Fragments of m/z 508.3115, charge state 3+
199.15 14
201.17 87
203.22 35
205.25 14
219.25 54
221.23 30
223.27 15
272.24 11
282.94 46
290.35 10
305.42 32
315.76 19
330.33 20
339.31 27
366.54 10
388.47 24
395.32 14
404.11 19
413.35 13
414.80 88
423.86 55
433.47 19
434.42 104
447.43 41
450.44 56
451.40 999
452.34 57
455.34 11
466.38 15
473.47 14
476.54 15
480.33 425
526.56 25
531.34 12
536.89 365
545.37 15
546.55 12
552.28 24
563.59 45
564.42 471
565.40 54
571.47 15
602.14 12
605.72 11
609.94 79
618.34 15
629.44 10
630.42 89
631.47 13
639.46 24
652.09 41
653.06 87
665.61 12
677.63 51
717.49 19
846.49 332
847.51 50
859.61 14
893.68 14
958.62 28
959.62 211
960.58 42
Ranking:
- (itraq8)-EPVSELLK(itraq8) (99%)
Mods: an iTRAQ 8-plex tag on the N-terminus and an iTRAQ 8-plex tag on K8 | Molecular formula: C55[13C]14H119N15[15N]2O20 | Monoisotopic mass: 1521.9228 Da | Precursor error: -6.6 ppm | Explained intensity: 77% | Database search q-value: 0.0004 | From protein: Cathepsin D (Ctsd, P24268) | Protein positions: 65-72 | Neutral mass: 1521.913 Da | Order not shown by the fragments: E1-V3
Matched peaks: 282.94 (y2++) | 339.31 (y3++) | 414.80 (b5-H2O++) | 423.86 (b5++) | 434.42 (b1 or y1-NH3) | 447.43 (y5++) | 451.40 (y1) | 452.34 (y1 iso1) | 480.33 (b6++) | 536.89 (b7++) | 564.42 (y2) | 565.40 (y2 iso1) | 630.42 (b3) | 631.47 (b3 iso1) | 677.63 (y3) | 717.49 (b4) | 846.49 (b5) | 847.51 (b5 iso1) | 959.62 (b6) | 960.58 (b6 iso1)

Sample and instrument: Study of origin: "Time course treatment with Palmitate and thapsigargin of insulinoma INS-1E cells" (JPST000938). Organism(s): Rattus rattus. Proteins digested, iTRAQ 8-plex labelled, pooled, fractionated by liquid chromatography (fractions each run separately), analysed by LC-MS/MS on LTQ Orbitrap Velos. Recorded for this sample: material: INS-1E insulinoma cells; strain: INS-1E. Proteins were cut into peptides with trypsin. The instrument was LTQ Orbitrap Velos, and the fragmentation method was CID. Fragments were measured at unit resolution, so match them within 0.5 m/z.